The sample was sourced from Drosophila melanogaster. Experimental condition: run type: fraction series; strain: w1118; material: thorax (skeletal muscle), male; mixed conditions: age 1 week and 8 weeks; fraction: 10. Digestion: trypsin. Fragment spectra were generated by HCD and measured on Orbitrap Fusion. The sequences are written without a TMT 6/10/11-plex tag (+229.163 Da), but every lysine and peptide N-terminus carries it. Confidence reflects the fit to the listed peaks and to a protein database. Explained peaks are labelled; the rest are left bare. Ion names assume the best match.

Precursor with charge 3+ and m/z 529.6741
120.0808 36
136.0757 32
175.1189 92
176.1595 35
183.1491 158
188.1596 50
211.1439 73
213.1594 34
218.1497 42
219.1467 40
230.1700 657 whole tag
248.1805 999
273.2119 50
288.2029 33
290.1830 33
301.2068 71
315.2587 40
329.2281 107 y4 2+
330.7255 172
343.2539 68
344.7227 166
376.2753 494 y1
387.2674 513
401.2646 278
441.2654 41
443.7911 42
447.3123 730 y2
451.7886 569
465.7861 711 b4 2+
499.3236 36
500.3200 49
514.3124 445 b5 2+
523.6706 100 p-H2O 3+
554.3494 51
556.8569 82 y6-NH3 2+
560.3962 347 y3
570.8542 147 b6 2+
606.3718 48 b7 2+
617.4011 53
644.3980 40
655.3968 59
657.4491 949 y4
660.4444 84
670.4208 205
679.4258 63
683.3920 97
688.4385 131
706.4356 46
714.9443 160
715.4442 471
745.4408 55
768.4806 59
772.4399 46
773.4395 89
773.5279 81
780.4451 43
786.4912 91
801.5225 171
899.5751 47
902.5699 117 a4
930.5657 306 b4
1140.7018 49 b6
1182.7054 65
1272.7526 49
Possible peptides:
1. VEKDPLAK [strong]
PTMs: only the fixed ones | Formula: C64[13C]12H130N13[15N]3O19 | Monoisotopic mass: 1586.0012 Da | Mass error: -0.4 ppm | Bond coverage: 4 of 7 | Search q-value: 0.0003